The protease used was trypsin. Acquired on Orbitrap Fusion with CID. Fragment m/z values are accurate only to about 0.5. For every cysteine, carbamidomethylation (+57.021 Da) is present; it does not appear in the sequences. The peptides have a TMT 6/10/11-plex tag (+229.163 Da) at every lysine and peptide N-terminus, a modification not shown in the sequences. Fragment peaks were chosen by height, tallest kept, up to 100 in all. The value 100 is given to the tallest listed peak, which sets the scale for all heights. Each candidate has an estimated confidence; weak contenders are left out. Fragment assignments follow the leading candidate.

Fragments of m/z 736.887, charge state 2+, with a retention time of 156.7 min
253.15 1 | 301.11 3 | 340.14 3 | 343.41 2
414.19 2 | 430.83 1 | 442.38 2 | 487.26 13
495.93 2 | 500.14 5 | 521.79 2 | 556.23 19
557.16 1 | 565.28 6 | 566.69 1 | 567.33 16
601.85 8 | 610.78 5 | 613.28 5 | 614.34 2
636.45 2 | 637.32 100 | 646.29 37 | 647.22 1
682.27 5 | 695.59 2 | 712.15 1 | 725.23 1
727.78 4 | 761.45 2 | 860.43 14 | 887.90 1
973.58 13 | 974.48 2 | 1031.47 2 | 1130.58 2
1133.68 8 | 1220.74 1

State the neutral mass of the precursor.
1471.759 Da, calculated as (m/z − 1.00728) × 2.

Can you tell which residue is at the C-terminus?
Y, that is, tyrosine.

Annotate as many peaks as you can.
b6	860.43
b7	973.58
b8	1133.68
y4	500.14
y5	613.28
precursor-H2O++	727.78
y3	340.14
a2	414.19
b1	343.41
b5	761.45
b2	442.38
b9	1220.74
y2	253.15

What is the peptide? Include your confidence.
IVGDFVLCSAY
Probability correct: 99%

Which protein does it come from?
60S ribosomal protein L5 (PAPYR_5505, A0ABQ8UHN3), residues 229 to 239.

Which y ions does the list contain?
y2, y3, y4 and y5.

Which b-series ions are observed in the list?
b1, b2, b5, b6, b7, b8 and b9.

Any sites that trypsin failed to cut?
Zero missed sites.